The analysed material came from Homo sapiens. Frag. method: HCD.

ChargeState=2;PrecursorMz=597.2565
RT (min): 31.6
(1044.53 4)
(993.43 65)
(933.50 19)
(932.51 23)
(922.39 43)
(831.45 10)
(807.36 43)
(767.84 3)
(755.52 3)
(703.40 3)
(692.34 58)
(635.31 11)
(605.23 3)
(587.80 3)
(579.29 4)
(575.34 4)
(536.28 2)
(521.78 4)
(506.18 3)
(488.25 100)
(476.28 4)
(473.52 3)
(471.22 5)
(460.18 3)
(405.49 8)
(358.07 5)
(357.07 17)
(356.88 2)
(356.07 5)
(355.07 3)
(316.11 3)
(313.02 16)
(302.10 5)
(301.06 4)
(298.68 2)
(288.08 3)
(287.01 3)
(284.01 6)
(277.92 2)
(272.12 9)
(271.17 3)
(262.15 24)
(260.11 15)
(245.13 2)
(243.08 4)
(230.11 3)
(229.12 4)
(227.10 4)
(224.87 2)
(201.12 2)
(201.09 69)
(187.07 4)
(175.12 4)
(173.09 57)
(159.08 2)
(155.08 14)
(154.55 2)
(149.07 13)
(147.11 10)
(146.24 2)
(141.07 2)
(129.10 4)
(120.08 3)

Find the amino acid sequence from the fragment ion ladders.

With a charge of 2+, the precursor at m/z 597.2565 amounts to 1192.498 Da as a neutral molecule.

y series, reading in from the C-terminus, initial value water plus a proton (19.018):
y1 175.12: +156.10 = R
y2 262.15: +87.03 = S
y4 488.25: +226.10 = a mass that would fit E + P
y5 635.31: +147.06 = F
y6 692.34: +57.03 = G
y7 807.36: +115.02 = D
y8 922.39: +115.03 = D
y9 993.43: +71.04 = A
MH+ - last y ion: 200.08 = a mass that would fit A + E

Here is the b series, read from the N-terminus and starting from a proton (1.007):
b2 201.09: +200.08 = a mass that would fit A + E
b3 272.12: +71.03 = A

Partial sequence: [200.08]ADDGF[226.10]SR.

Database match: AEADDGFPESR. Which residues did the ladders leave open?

200.08 Da is AE, whose residues add up to 200.080.
226.10 Da is PE, whose residues add up to 226.095.
The whole peptide comes to 1192.500 Da, against 1192.498 measured.

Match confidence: almost certain, 99%
Fragment matches: {"imm F": 120.08, "internal AD-CO": 159.08, "a2": 173.09, "y1": 175.12, "internal AD": 187.07, "b2": 201.09, "internal PE": 227.10, "y2-NH3": 245.13, "y2": 262.15, "b3": 272.12, "internal DDG": 288.08, "internal ADD": 302.10, "y4-NH3": 471.22, "y4": 488.25, "y5": 635.31, "y6": 692.34, "y7": 807.36, "y8": 922.39, "y9": 993.43}